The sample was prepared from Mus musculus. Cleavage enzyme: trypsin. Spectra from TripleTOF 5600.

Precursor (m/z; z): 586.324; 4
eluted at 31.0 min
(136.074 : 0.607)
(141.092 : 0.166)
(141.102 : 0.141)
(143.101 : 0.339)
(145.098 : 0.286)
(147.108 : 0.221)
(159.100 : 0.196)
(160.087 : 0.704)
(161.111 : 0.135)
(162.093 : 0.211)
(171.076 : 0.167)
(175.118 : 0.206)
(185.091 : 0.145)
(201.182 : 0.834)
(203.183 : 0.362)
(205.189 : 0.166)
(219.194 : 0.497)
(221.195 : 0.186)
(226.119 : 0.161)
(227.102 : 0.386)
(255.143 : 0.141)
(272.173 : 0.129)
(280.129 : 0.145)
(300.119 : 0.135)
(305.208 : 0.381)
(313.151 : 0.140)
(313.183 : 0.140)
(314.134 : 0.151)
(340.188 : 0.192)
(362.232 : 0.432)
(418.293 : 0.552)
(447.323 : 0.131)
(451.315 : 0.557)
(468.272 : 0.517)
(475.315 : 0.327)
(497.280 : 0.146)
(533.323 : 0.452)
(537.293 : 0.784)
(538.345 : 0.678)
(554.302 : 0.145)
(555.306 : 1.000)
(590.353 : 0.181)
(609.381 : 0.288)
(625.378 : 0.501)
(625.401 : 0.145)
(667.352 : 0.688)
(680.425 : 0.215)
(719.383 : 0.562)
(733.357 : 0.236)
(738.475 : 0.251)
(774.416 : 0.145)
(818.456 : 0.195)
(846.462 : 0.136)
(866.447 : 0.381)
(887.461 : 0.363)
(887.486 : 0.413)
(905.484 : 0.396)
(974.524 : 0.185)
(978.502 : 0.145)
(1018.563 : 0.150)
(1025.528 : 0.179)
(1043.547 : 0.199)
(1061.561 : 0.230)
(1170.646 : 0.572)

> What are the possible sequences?
[+304.2054]-YSPPPQSPELYVAASK[+304.2054]
Assignment confidence: 99%
Alternative assignments: none

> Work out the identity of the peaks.
b2: 555.306
b2-H2O: 537.293
y2: 538.345
imm(Y): 136.074
y1: 451.315
b1: 468.272
y3: 609.381
b7: 1061.561
y4: 680.425
b7-H2O: 1043.547
int. PEL: 340.188
b6: 974.524
int. SPE: 314.134
int. PQS: 313.151
b5: 846.462

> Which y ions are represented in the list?
y1, y2, y3 and y4.

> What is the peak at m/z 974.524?
m/z 974.524 corresponds to b6, i.e. the first 6 residues (YSPPPQ), charge 1+.